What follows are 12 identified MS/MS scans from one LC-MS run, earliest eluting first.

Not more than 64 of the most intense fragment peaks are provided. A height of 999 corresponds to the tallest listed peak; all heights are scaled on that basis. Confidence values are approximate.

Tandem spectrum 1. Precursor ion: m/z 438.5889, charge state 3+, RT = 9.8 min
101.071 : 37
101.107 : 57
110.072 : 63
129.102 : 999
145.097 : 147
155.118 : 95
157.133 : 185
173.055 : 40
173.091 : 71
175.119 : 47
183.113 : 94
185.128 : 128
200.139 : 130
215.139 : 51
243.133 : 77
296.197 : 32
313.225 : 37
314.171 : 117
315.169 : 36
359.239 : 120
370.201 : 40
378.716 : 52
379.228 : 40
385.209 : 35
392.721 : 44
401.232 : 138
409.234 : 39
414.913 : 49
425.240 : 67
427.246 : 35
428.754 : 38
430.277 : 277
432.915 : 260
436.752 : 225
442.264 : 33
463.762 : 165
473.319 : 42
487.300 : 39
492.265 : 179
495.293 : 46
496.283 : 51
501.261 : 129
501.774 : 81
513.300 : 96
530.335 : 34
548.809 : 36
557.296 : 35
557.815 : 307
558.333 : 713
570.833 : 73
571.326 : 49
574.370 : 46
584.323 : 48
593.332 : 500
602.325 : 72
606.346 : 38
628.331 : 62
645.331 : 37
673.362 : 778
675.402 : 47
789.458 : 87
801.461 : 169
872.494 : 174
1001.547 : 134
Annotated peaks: 101.107 [a1], 157.133 [AI-CO internal], 173.055 [DG internal], 183.113 [b2-NH3], 185.128 [AI internal], 200.139 [b2], 215.139 [IE-CO internal], 243.133 [IE internal], 296.197 [b3-NH3], 313.225 [b3], 314.171 [AIE internal], 359.239 [y3], 370.201 [b7-NH3++], 378.716 [b7++], 385.209 [AIEA internal], 392.721 [y8-NH3++], 401.232 [y8++], 425.240 [b4-NH3], 430.277 [y4], 432.915 [p-NH3+++], 436.752 [y9++], 442.264 [b4], 492.265 [y10-H2O++], 495.293 [b5-H2O], 496.283 [b5-NH3], 513.300 [b5], 548.809 [y11-H2O++], 557.815 [y11++], 558.333 [y6], 584.323 [y12-H2O++], 593.332 [y12++], 673.362 [y7], 801.461 [y8], 872.494 [y9], 1001.547 [y10]
What it could be:
* KAIEAKDGAALRA: firm, 99%
Cleavages seen: 9 of 12
From protein: Large ribosomal subunit protein bL20 (rplT, B2ULJ1)
Taxon: Akkermansia muciniphila

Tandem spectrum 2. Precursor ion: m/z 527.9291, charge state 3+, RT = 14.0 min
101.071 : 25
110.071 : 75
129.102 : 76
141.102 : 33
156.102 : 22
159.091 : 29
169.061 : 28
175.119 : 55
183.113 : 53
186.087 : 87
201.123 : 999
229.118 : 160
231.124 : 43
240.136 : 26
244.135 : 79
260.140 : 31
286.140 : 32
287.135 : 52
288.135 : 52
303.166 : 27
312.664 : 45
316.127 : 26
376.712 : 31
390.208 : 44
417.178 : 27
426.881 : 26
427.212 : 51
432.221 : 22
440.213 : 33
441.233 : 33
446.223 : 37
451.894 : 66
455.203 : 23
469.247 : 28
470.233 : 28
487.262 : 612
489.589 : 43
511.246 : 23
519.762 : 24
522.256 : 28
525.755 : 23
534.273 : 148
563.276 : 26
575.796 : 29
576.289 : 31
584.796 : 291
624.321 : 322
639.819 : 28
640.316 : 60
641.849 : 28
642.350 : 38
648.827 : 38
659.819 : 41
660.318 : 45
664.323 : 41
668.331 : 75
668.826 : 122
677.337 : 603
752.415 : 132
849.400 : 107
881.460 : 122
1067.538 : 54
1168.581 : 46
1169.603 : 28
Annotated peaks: 101.071 [imm Q], 110.071 [imm H], 159.091 [imm W], 175.119 [y1], 186.087 [GQ internal], 201.123 [a2], 229.118 [b2], 244.135 [y4++], 260.140 [TW-CO internal], 286.140 [b3], 287.135 [GQT internal], 288.135 [TW internal], 312.664 [y5++], 316.127 [WE internal], 376.712 [y6++], 390.208 [y3], 417.178 [TWE internal], 441.233 [y7++], 451.894 [y11+++], 469.247 [y4-H2O], 470.233 [y4-NH3], 487.262 [y4], 489.589 [y12+++], 522.256 [p-NH3+++], 525.755 [y8-NH3++], 534.273 [y8++], 575.796 [y9-H2O++], 584.796 [y9++], 624.321 [y5], 639.819 [y10-H2O++], 640.316 [y10-NH3++], 648.827 [y10++], 668.331 [y11-H2O++], 668.826 [y11-NH3++], 677.337 [y11++], 752.415 [y6], 881.460 [y7], 1067.538 [y8], 1168.581 [y9]
What it could be:
* DLGQTWEKHPTNR: firm, 99%
Cleavages seen: 11 of 12
From protein: exo-alpha-sialidase (Amuc_1835, B2UN42)
Taxon: Akkermansia muciniphila

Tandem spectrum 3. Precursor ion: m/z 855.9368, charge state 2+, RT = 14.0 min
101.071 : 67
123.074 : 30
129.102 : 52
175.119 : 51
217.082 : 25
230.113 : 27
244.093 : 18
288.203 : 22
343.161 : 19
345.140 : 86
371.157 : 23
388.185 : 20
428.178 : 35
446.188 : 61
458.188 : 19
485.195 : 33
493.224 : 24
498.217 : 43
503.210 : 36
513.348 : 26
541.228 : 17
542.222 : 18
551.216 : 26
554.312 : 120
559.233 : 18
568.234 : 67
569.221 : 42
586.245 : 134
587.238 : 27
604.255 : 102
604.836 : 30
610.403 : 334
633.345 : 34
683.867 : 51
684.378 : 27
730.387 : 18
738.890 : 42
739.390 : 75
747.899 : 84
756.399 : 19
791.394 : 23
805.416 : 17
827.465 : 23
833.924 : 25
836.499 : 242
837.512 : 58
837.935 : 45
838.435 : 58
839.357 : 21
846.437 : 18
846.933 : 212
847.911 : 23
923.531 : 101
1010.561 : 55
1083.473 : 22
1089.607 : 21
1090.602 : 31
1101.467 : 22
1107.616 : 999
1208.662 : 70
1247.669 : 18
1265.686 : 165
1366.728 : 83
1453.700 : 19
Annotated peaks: 101.071 [imm Q], 175.119 [y1], 217.082 [b2], 230.113 [QT internal], 244.093 [DQ internal], 288.203 [y2], 343.161 [GTPS internal], 345.140 [b3], 388.185 [QTGT internal], 428.178 [b4-H2O], 446.188 [b4], 485.195 [b5-H2O], 498.217 [PSSPE internal], 503.210 [b5], 513.348 [y4], 554.312 [y10++], 586.245 [b6-H2O], 604.255 [b6], 604.836 [y11++], 610.403 [y5], 633.345 [y12++], 683.867 [y13++], 738.890 [y14-H2O++], 739.390 [y14-NH3++], 747.899 [y14++], 805.416 [y15++], 836.499 [y7], 846.933 [p-H2O++], 923.531 [y8], 1010.561 [y9], 1089.607 [y10-H2O], 1101.467 [b11], 1107.616 [y10], 1208.662 [y11], 1247.669 [y12-H2O], 1265.686 [y12], 1366.728 [y13]
What it could be:
* TDQTGTPSSPEPPKLR: firm, 99%
Cleavages seen: 13 of 15
From protein: Uncharacterized protein (Amuc_0126, B2ULS6)
Taxon: Akkermansia muciniphila

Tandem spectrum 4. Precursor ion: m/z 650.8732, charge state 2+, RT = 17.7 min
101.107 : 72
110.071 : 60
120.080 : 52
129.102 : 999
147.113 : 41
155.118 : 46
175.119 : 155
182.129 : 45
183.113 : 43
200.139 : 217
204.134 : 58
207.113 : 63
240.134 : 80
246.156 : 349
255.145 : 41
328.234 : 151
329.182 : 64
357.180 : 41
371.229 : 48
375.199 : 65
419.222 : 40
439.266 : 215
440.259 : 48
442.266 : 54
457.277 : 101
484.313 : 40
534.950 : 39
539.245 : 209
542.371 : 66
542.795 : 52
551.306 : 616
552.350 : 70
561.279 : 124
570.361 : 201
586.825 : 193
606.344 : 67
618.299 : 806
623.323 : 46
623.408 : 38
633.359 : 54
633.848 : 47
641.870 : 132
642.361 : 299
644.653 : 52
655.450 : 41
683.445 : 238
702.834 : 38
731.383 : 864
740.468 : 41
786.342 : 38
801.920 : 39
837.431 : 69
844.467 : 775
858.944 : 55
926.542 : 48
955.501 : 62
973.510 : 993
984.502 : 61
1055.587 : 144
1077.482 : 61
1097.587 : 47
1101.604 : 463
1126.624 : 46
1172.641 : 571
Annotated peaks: 101.107 [a1], 175.119 [y1], 182.129 [b2-H2O], 183.113 [b2-NH3], 200.139 [b2], 246.156 [y2], 328.234 [b3], 329.182 [AKE internal], 371.229 [KEI internal], 375.199 [y3], 439.266 [b4-H2O], 442.266 [AKEI internal], 457.277 [b4], 484.313 [KEIL internal], 542.795 [y9-NH3++], 551.306 [y9++], 552.350 [b5-H2O], 561.279 [y4], 570.361 [b5], 586.825 [y10++], 618.299 [y5], 641.870 [p-H2O++], 642.361 [p-NH3++], 655.450 [a6], 683.445 [b6], 731.383 [y6], 740.468 [b7], 844.467 [y7], 926.542 [b8], 955.501 [y8-H2O], 973.510 [y8], 1055.587 [b9], 1101.604 [y9], 1126.624 [b10], 1172.641 [y10]
What it could be:
* KAKEILGWEAR: firm, 99%
Cleavages seen: 10 of 10
From protein: UDP-glucose 4-epimerase (Amuc_1125, B2UR66)
Taxon: Akkermansia muciniphila

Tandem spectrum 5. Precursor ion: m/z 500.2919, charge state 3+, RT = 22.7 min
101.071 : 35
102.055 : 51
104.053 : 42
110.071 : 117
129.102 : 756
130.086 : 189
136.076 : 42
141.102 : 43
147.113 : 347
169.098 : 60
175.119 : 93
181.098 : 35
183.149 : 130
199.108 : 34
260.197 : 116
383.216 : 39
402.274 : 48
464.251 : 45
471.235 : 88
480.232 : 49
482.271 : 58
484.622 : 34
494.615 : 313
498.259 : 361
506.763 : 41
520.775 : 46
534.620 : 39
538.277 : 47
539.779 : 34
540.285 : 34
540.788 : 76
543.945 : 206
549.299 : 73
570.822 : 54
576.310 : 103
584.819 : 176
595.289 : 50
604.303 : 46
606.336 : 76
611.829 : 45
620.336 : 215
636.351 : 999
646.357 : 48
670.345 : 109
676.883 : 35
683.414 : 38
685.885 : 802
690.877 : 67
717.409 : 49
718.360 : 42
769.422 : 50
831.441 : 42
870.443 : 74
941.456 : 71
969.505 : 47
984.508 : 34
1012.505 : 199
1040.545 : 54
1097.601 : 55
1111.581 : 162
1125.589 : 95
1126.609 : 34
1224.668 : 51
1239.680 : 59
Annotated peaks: 102.055 [imm E], 129.102 [y1-H2O], 130.086 [y1-NH3], 147.113 [y1], 260.197 [y2], 402.274 [y4], 494.615 [p-NH3+++], 540.788 [b10-NH3++], 549.299 [b10++], 576.310 [b11-NH3++], 584.819 [b11++], 611.829 [b12-NH3++], 620.336 [b12++], 636.351 [y12++], 676.883 [b13++], 685.885 [y13++], 1097.601 [b10], 1126.609 [y10-NH3], 1239.680 [b12]
What it could be:
* KVGALRDEVEAAIK: good, 90%
Cleavages seen: 6 of 13
From protein: Polyribonucleotide nucleotidyltransferase (pnp, B2UNA9)
Taxon: Akkermansia muciniphila

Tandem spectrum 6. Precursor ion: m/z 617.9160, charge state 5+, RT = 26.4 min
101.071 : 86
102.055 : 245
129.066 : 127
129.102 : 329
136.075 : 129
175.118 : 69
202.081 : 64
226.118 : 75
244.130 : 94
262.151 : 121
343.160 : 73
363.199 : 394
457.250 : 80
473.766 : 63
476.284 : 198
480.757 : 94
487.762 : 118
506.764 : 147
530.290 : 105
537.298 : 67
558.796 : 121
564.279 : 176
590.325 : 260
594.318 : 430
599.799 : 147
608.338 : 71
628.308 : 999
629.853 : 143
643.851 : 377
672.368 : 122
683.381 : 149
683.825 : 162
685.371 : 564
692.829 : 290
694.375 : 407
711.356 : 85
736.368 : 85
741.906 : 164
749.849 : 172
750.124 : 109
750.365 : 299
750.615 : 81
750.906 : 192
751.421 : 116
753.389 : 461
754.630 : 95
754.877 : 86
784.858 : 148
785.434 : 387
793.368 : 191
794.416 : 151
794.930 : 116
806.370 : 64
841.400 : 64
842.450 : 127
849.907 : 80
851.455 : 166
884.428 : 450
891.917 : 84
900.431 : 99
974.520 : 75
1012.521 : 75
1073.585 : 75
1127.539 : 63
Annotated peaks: 101.071 [a2], 102.055 [imm E], 129.066 [b2], 136.075 [imm Y], 175.118 [y1], 202.081 [SN internal], 244.130 [DK internal], 262.151 [y2], 343.160 [b4], 363.199 [y3], 476.284 [y4], 487.762 [b10++], 506.764 [y8++], 537.298 [b11++], 564.279 [y9++], 590.325 [y5], 594.318 [b12++], 599.799 [y10++], 628.308 [y11++], 643.851 [b13++], 683.381 [b7], 683.825 [y12-H2O++], 685.371 [b14-H2O++], 692.829 [y12++], 694.375 [b14++], 736.368 [y6-NH3], 741.906 [b15-H2O++], 749.849 [y13++], 750.365 [y20+++], 753.389 [y6], 784.858 [y14-NH3++], 785.434 [b16-H2O++], 793.368 [y14++], 841.400 [y15-NH3++], 842.450 [b17-H2O++], 849.907 [y15++], 851.455 [b17++], 884.428 [y7], 891.917 [y16-NH3++], 900.431 [y16++], 974.520 [b10], 1012.521 [y8], 1073.585 [b11], 1127.539 [y9]
What it could be:
* AGVDLARPGHVNVTLSNEGADKMYNLTSR: firm, 99%
Cleavages seen: 23 of 28
From protein: Multifunctional fusion protein (secD, B2UL50)
Taxon: Akkermansia muciniphila

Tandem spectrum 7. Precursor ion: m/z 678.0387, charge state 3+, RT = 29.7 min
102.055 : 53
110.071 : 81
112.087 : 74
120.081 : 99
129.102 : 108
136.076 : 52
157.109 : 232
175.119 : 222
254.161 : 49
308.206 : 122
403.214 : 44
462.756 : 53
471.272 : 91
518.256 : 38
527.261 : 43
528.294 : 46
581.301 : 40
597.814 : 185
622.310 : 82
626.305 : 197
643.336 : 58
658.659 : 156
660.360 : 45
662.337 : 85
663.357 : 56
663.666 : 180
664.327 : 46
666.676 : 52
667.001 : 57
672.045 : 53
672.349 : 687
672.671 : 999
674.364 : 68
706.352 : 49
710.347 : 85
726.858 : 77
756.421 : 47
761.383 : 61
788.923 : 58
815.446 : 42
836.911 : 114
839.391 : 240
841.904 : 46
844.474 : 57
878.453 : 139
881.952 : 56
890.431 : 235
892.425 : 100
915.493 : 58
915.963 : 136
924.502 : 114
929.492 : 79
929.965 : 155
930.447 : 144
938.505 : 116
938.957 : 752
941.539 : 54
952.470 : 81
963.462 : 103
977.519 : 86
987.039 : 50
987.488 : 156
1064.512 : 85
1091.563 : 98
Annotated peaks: 102.055 [imm E], 112.087 [imm R-NH3], 120.081 [imm F], 157.109 [y1-H2O], 175.119 [y1], 403.214 [y3], 462.756 [y8-NH3++], 471.272 [y8++], 528.294 [y9++], 643.336 [y5-NH3], 660.360 [y5], 674.364 [b6], 756.421 [y6-NH3], 788.923 [y14++], 815.446 [b15++], 844.474 [y7], 878.453 [b8], 881.952 [y16++], 924.502 [y8-NH3], 929.492 [b17++], 938.505 [y17++], 941.539 [y8], 977.519 [b9], 1091.563 [b10]
What it could be:
* RLGEFAFGVNPAITRPMR: firm, 99%
Cleavages seen: 11 of 17
From protein: Aminopeptidase (Amuc_1280, B2URM0)
Taxon: Akkermansia muciniphila
Probably co-isolated: RPPTEEELTAMRFNWR, charge 3, m/z 678.34; its peaks: 254.161 [b2], 581.301 [b5], 622.310 [y4], 710.347 [b6], 839.391 [b7], 952.470 [b8]

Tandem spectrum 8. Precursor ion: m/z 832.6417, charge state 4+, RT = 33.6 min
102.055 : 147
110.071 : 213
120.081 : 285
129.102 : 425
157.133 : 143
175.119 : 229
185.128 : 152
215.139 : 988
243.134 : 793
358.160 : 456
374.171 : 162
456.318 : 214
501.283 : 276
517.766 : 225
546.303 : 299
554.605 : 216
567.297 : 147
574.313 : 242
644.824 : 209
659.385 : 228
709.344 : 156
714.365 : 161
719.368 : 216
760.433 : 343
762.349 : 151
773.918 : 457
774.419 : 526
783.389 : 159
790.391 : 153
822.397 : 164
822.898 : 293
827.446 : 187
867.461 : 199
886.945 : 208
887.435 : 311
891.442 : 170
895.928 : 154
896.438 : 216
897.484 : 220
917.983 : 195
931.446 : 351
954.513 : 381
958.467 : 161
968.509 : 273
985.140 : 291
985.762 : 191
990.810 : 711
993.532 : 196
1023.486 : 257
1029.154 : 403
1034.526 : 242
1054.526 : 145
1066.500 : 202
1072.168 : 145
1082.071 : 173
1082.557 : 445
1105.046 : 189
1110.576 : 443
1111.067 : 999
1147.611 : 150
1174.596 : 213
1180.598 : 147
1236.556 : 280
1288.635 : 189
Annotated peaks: 102.055 [imm E], 110.071 [imm H], 120.081 [imm F], 175.119 [y1], 215.139 [a2], 243.134 [b2], 358.160 [b3], 374.171 [EPF internal], 546.303 [y5], 554.605 [y15+++], 644.824 [y12++], 659.385 [y6], 709.344 [y13++], 760.433 [y7], 822.397 [y15-H2O++], 822.898 [y15-NH3++], 895.928 [y16++], 896.438 [y16++ 13C], 897.484 [y8], 931.446 [y17++], 954.513 [y9], 958.467 [y26+++], 990.810 [y27+++], 1029.154 [y28+++], 1054.526 [y19++], 1072.168 [y29+++], 1105.046 [y20++], 1174.596 [y11], 1288.635 [y12]
What it could be:
* IEDPNDANHLTFVAEPFENGYGHTLGNSLR: good, 90%
Cleavages seen: 18 of 29
From protein: DNA-directed RNA polymerase subunit alpha (rpoA, B2UL53)
Taxon: Akkermansia muciniphila

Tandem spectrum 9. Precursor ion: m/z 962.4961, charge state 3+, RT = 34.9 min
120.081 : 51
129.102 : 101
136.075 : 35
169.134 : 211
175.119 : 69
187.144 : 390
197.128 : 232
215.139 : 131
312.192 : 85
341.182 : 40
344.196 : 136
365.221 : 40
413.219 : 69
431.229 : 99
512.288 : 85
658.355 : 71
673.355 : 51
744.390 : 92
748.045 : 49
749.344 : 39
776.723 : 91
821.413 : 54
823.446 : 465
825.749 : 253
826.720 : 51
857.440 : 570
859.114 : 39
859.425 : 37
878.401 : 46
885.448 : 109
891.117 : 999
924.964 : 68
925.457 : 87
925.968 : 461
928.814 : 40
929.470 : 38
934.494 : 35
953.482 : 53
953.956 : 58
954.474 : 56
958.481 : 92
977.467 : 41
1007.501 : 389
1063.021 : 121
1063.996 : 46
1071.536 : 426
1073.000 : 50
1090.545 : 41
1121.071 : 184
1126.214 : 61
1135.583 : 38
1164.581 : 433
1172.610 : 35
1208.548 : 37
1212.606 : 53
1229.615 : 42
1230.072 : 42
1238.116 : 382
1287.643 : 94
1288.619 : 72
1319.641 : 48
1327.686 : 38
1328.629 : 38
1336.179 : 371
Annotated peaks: 120.081 [imm F], 136.075 [imm Y], 175.119 [y1], 187.144 [a2], 197.128 [b2-H2O], 215.139 [b2], 312.192 [b3], 344.196 [PVF internal], 431.229 [PVFS internal], 658.355 [PVFSVQ internal], 673.355 [y11++], 744.390 [y13++], 823.446 [y6], 857.440 [y15++], 891.117 [y23+++], 925.968 [y16++], 928.814 [y24+++], 1007.501 [y17++], 1063.021 [y18-NH3++], 1071.536 [y18++], 1121.071 [y19++], 1164.581 [y20++], 1172.610 [b10], 1238.116 [y21++], 1287.643 [y22++], 1327.686 [y11-H2O], 1336.179 [y23++]
What it could be:
* TLPVFSVQYHPEAAPGPRDPQYLFR: firm, 99%
Cleavages seen: 14 of 24
From protein: Carbamoyl phosphate synthase small chain (carA, B2URJ0)
Taxon: Akkermansia muciniphila

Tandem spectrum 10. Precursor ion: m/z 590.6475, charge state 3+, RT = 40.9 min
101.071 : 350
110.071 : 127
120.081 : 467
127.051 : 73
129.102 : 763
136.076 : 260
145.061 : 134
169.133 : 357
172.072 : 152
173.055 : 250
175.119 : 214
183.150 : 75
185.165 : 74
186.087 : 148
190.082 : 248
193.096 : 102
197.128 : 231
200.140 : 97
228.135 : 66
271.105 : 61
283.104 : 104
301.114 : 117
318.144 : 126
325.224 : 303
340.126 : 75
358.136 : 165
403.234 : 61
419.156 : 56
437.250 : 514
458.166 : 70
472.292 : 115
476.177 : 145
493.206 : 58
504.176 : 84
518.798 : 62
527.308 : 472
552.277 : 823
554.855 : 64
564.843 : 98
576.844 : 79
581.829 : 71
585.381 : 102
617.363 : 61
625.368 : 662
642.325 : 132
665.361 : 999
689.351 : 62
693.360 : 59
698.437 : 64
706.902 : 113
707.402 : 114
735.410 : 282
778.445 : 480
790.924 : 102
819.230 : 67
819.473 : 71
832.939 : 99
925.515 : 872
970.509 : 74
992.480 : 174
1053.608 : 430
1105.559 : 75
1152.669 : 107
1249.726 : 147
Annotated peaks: 101.071 [imm Q], 120.081 [imm F], 136.076 [imm Y], 145.061 [a2], 169.133 [PV-CO internal], 173.055 [b2], 175.119 [y1], 186.087 [GQ internal], 197.128 [PV internal], 283.104 [b3-H2O], 301.114 [b3], 318.144 [GYP internal], 325.224 [PVK internal], 340.126 [b4-H2O], 358.136 [b4], 437.250 [y3], 472.292 [PVKF internal], 504.176 [b5-NH3], 518.798 [y8-NH3++], 527.308 [y8++], 552.277 [y4], 576.844 [y9++], 625.368 [y10++], 665.361 [y5], 706.902 [y11++], 707.402 [y11++ 13C], 735.410 [y12++], 778.445 [y6], 790.924 [y13-NH3++], 925.515 [y7], 992.480 [b9], 1053.608 [y8], 1105.559 [b10], 1152.669 [y9], 1249.726 [y10]
What it could be:
* DGQGYPVKFLIDYVR: firm, 99%
Cleavages seen: 12 of 14
From protein: Glucan endo-1,3-beta-D-glucosidase (Amuc_0724, B2UQ26)
Taxon: Akkermansia muciniphila

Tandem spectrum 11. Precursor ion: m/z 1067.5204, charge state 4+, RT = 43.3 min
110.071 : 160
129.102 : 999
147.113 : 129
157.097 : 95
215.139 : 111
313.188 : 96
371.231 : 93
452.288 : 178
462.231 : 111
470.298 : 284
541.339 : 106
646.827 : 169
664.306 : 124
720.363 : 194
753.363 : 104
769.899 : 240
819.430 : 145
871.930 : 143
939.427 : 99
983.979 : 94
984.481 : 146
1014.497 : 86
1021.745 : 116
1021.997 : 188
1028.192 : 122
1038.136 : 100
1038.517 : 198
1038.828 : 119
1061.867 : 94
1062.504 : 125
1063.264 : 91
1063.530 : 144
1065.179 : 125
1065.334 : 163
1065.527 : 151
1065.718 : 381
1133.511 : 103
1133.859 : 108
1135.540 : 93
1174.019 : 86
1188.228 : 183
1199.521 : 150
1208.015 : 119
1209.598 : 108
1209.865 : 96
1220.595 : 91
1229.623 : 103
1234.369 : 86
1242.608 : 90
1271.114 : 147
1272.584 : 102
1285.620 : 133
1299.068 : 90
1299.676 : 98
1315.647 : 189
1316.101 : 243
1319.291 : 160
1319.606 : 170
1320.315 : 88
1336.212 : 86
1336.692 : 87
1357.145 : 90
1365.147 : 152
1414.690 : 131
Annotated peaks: 110.071 [imm H], 157.097 [b3++], 313.188 [b3], 462.231 [y4], 646.827 [b12++], 720.363 [b13++], 769.899 [b14++], 819.430 [b15++], 871.930 [y15++], 983.979 [y17++], 984.481 [y17++ 13C], 1063.264 [p-NH3++++], 1135.540 [y20++], 1220.595 [y22++], 1365.147 [y25++], 1414.690 [y26++]
What it could be:
* SPKTEVIDGVEHFVVSCGITSDSHPFFTGKNQFVDTEGR: good, 90%
Cleavages seen: 10 of 38
From protein: 50S ribosomal protein L31 (Amuc_1430, B2UKX9)
Taxon: Akkermansia muciniphila

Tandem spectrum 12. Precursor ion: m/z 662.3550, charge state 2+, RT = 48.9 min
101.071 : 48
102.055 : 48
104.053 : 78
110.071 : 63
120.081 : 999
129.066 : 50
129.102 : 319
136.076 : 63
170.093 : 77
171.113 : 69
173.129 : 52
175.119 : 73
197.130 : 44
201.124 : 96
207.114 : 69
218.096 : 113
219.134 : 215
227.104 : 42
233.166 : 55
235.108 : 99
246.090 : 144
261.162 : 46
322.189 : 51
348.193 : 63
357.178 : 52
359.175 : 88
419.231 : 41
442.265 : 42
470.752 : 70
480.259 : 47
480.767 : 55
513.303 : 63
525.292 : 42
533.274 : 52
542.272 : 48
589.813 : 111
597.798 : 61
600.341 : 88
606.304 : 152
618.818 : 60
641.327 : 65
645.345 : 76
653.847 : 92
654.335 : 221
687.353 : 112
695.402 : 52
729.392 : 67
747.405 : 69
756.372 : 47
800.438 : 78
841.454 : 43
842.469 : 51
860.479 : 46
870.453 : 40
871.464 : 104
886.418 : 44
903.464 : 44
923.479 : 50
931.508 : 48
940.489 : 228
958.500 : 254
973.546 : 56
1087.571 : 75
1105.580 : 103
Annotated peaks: 102.055 [imm E], 104.053 [imm M], 120.081 [imm F], 201.124 [y2-H2O], 207.114 [SF-CO internal], 218.096 [a2], 219.134 [y2], 233.166 [FL-CO internal], 235.108 [SF internal], 246.090 [b2], 261.162 [FL internal], 348.193 [y3-H2O], 359.175 [b3], 419.231 [LASF internal], 442.265 [LKEA internal], 470.752 [b9-H2O++], 653.847 [p-NH3++], 687.353 [b6], 800.438 [b7], 871.464 [b8], 940.489 [b9-H2O], 958.500 [b9], 1087.571 [b10-H2O], 1105.580 [b10]
What it could be:
* NMLKEALASFLS: firm, 99%
Cleavages seen: 7 of 11
From protein: RNA polymerase, sigma-24 subunit, ECF subfamily (Amuc_1836, B2UN43)
Taxon: Akkermansia muciniphila

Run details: Organism(s): Akkermansia muciniphila ATCC BAA-835. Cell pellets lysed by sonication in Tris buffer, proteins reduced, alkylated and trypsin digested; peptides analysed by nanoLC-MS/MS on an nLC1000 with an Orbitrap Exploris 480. Sample conditions: strain: MucT (ATCC BAA-835); material: cells; medium: basal medium; treatment: vehicle control; time: 21 h. The proteins underwent trypsin digestion. Run on Orbitrap Exploris 480, fragmented with HCD.